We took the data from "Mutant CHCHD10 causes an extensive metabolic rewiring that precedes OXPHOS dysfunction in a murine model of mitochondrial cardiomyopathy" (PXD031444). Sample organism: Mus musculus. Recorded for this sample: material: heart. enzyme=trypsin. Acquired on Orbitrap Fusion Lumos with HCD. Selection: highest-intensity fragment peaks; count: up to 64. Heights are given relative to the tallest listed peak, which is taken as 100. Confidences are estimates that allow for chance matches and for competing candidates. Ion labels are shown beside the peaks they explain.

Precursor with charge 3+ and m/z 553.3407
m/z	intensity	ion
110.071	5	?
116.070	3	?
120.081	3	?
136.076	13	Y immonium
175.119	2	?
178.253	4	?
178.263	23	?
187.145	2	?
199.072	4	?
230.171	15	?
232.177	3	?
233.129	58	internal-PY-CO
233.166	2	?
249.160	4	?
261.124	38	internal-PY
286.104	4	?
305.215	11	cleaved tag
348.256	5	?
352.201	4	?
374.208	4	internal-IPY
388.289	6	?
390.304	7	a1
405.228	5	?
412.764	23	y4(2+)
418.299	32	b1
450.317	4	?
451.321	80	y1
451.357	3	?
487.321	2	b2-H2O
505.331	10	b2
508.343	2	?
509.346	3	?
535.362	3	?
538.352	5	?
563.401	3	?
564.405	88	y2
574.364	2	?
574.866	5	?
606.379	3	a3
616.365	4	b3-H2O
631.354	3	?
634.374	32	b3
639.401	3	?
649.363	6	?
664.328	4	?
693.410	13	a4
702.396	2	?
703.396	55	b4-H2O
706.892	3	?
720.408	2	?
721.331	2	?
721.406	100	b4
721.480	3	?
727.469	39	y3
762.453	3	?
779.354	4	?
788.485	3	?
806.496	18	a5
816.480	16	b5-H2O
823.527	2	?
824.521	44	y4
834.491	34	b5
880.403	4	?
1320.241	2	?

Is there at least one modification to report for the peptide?
Yes, the peptide carries a TMTpro tag on the N-terminus and a TMTpro tag on K9.

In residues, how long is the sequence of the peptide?
Number of residues: 9.

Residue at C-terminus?
Lysine, K.

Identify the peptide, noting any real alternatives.
[TMTpro]-ISESIPYLK[TMTpro] [secure]